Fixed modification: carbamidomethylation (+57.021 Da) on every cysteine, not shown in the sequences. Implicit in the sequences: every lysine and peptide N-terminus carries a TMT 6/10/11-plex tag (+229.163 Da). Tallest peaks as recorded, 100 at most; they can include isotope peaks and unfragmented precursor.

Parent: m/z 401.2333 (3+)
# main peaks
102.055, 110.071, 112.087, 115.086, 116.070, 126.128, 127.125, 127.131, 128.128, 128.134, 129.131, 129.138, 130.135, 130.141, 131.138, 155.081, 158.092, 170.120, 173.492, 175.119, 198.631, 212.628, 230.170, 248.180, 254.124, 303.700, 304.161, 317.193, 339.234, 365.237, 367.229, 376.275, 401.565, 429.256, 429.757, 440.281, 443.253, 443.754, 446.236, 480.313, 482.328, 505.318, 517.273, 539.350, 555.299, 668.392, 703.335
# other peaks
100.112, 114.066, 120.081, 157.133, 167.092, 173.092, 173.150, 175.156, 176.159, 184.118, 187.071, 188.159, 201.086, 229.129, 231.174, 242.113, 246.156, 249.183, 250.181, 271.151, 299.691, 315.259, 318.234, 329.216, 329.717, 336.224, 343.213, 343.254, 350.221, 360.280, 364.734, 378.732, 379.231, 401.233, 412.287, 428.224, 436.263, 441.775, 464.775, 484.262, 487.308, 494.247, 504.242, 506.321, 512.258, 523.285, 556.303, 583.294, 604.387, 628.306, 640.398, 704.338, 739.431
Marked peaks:
175.12 y1 +R
246.16 y2 +A
317.19 y3 +A
446.24 y4 +E
517.27 y5 +A
703.34 y7 +GE
343.25 b1 +L
250.18 b2^2+ +R
343.21 b4^2+ +GE
378.73 b5^2+ +A
443.25 b6^2+ +E
158.09 y1-NH3
229.13 y2-NH3
428.22 y4-H2O
628.31 y6-H2O
482.33 b2-NH3
539.35 b3-NH3
668.39 b4-NH3
739.43 b5-NH3
315.26 a1
401.23 prec^3+
102.06 immonium E
112.09 immonium R-NH3
230.17 cleaved tag
126.13 tag reporter
127.13 tag reporter
127.13 tag reporter
128.13 tag reporter
128.13 tag reporter
129.13 tag reporter
129.14 tag reporter
130.14 tag reporter
130.14 tag reporter
131.14 tag reporter
231.17 cleaved tag isotope
379.23 b5^2+ isotope
443.75 b6^2+ isotope
704.34 y7 isotope
Call: LRGEAEAAR
ID confidence: almost certain, 99%
Chemical formula: C47[13C]4H89N16[15N]O16
Calculated mass: 1200.6778 Da
Mass error: +0.2 ppm
Bond coverage: 7 of 8

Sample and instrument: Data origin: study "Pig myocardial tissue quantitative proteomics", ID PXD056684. Taxon: Sus scrofa domesticus. Experimental condition: strain: Large White; material: myocardial tissue. Cleaved with trypsin. Peptides were fragmented with HCD and the spectra were recorded on Orbitrap Fusion.